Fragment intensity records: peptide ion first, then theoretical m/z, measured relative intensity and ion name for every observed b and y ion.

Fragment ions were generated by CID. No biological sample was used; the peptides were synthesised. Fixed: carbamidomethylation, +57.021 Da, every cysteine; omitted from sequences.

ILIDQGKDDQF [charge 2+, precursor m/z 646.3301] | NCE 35
(227.175,8) (b2);(384.734,28) (b7^2);(409.172,5) (y3);(419.190,13) (y7^2);(442.248,5) (b8^2);(455.286,8) (b4);(476.704,15) (y8^2);(499.761,8) (b9^2);(524.199,100) (y4);(533.246,13) (y9^2)
(563.791,8) (b10^2);(583.345,8) (b5);(589.788,36) (y10^2);(837.374,10) (y7);(883.488,3) (b8);(952.401,28) (y8);(1065.485,10) (y9);(1178.569,5) (y10)

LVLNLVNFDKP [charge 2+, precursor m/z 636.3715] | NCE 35
(213.160,6) (b2);(326.244,6) (b3);(440.287,15) (b4);(506.261,4) (y4);(530.295,15) (y9^2);(553.371,50) (b5);(578.840,17) (b10^2);(579.830,12) (y10^2);(620.304,4) (y5);(719.372,100) (y6)
(832.456,8) (y7);(913.551,6) (b8);(946.499,13) (y8);(1059.583,33) (y9)

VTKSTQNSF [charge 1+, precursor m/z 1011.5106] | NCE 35
(329.218,3) (b3);(367.161,4) (y3);(416.250,12) (b4);(495.220,15) (y4);(517.298,7) (b5);(596.267,14) (y5);(645.357,44) (b6);(683.299,10) (y6);(759.400,43) (b7);(811.394,100) (y7)
(846.432,49) (b8);(912.442,14) (y8)

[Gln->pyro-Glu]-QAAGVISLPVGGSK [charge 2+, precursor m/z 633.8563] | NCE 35
(234.145,1) (y2);(254.114,3) (b3);(311.135,15) (b4);(348.188,5) (y4);(410.203,59) (b5);(507.303,2) (y11^2);(523.287,64) (b6);(542.822,8) (y12^2);(544.309,59) (y6);(610.320,14) (b7)
(657.393,22) (y7);(723.404,10) (b8);(744.425,100) (y8);(857.509,82) (y9);(919.525,2) (b10);(956.578,2) (y10);(1033.568,2) (b12);(1120.600,2) (b13)

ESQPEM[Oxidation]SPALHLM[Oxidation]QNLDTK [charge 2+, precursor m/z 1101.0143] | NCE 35
(363.187,4) (y3);(571.236,4) (b5);(590.314,7) (y5);(718.271,11) (b6);(742.331,7) (b13^2);(805.303,29) (b7);(806.361,14) (b14^2);(815.900,14) (y14^2);(865.408,11) (y7);(902.356,4) (b8)
(919.924,14) (b16^2);(928.948,100) (y16^2);(973.393,11) (b9);(977.438,46) (b17^2);(978.492,29) (y8);(992.977,4) (y17^2);(1027.962,36) (b18^2);(1036.493,7) (y18^2);(1086.477,11) (b10);(1115.551,18) (y9)
(1223.536,11) (b11);(1228.635,7) (y10);(1336.620,7) (b12);(1396.725,29) (y12);(1483.757,11) (y13);(1856.888,4) (y16);(1953.868,7) (b17)

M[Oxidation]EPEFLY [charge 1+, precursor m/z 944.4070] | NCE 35
(374.138,11) (b3);(503.181,5) (b4);(650.249,23) (b5);(668.329,52) (y5);(763.333,100) (b6)